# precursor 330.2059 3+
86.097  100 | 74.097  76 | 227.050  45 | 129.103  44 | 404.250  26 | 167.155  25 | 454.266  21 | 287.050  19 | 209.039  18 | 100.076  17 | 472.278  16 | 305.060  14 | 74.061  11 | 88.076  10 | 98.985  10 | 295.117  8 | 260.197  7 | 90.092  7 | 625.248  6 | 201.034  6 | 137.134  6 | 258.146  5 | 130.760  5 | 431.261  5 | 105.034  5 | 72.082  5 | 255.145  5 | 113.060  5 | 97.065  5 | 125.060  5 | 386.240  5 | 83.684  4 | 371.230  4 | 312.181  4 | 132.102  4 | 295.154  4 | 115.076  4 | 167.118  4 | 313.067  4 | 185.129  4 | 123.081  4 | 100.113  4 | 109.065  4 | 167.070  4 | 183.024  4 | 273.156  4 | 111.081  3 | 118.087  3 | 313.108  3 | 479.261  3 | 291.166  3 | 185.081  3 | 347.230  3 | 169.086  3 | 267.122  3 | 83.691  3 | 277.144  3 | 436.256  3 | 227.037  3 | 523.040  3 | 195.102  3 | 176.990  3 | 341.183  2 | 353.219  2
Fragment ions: [(132.102, "y1"), (260.197, "y2"), (347.230, "y3"), (404.250, "y4"), (258.146, "b2"), (371.230, "b3"), (472.278, "b4"), (386.240, "y4-18"), (353.219, "b3-18"), (454.266, "b4-18"), (255.145, "int GSK-18"), (273.156, "int GSK"), (74.061, "immonium T"), (86.097, "immonium L/I")]
Top hit: KELTIGSKL
Confidence in the match: confident, 99%
Chemical formula: C44H81N11O14; Mass error: -0.6 ppm; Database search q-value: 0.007; Protein: Protein S100-A6 (S100A6, P06703); Location: 40-48; Precursor neutral mass: 987.596 Da; Stretches of unproven order: K1-E2

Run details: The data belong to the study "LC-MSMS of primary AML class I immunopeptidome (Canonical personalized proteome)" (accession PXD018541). Origin (species): Homo sapiens. Experimental condition: material: leukemic blasts; clinical group: acute myeloid leukemia; extract: MHC class I peptides. A protease was not used on the sample before the peptides were measured. Tandem mass spectra were obtained on Q Exactive HF.